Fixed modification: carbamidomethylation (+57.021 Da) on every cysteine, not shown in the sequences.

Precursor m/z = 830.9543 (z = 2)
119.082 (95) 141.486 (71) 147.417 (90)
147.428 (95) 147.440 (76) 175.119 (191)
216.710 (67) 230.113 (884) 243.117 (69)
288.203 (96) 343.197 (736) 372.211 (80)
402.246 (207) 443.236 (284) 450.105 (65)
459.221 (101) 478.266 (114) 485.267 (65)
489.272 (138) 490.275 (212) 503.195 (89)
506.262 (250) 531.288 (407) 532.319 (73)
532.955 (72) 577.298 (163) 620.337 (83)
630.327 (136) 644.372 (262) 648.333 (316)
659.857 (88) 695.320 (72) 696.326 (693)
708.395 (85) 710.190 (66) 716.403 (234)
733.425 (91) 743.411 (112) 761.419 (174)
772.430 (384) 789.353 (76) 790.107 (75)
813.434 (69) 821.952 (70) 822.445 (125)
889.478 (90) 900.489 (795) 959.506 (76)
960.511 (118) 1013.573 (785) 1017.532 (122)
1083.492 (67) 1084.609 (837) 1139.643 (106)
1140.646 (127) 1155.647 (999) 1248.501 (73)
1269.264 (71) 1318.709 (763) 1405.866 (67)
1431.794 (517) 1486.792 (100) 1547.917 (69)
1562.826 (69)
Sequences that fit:
  TQLYAALQQIENLR	0.99
Matched intensity: 73%
Bonds covered: 12 of 13
Marked peaks:
mz,ion
175.119,y1
230.113,b2
288.203,y2
343.197,b3
402.246,y3
478.266,a4
506.262,b4
531.288,y4
577.298,b5
620.337,a6
630.327,b6-H2O
644.372,y5
648.333,b6
659.857,y11++
716.403,y12++
733.425,a7
743.411,b7-H2O
761.419,b7
772.430,y6
821.952,precursor-H2O++
822.445,precursor-NH3++
889.478,b8
900.489,y7
1013.573,y8
1017.532,b9
1084.609,y9
1155.647,y10
1318.709,y11
1431.794,y12
1486.792,b13

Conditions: Recorded for this sample: run type: standard. Fragmentation was carried out by HCD. Material: synthetic peptides.